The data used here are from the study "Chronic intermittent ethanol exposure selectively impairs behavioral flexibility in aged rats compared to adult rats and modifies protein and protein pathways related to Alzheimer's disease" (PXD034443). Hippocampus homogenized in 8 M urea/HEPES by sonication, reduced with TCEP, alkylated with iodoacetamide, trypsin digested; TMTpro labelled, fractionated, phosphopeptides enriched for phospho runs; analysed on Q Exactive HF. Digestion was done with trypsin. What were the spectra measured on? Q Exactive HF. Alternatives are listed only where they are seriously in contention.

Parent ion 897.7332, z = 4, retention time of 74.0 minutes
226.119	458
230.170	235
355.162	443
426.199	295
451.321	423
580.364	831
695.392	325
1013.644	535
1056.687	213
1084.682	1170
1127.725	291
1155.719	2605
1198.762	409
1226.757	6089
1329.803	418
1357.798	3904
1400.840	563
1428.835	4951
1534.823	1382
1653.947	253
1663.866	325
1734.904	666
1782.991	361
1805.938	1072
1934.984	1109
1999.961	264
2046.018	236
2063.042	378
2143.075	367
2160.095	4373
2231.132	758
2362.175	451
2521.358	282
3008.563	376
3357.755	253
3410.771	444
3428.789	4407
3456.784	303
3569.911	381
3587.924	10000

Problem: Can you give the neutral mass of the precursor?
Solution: 3586.904 Da, calculated as (m/z − 1.00728) × 4.

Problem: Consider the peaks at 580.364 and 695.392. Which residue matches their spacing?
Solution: The gap amounts to 115.028; the matching residue is aspartate (D) at residue mass 115.027.

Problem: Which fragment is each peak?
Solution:
precursor 3587.92
b10 1226.76
b12 1428.84
y16 2160.10
b11 1357.80
b9 1155.72
y10 1534.82
b8 1084.68
y14 1934.98
y13 1805.94
y2 580.36
y17 2231.13
y12 1734.90
a12 1400.84
b7 1013.64
internal-PQ 226.12
y18 2362.18
internal-PQE 355.16
y1 451.32
a11 1329.80
a10 1198.76
y15 2063.04
b26 3008.56
y16-NH3 2143.08
b15 1782.99
y11 1663.87
y3 695.39
internal-APQE 426.20
a9 1127.73
b22 2521.36
b14 1653.95
y15-NH3 2046.02
a8 1056.69

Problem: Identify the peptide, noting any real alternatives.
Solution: [+304.2071]-VRPGSVLAAAMAPQEAAEPVRDVSWDEK[+304.2071], 0.99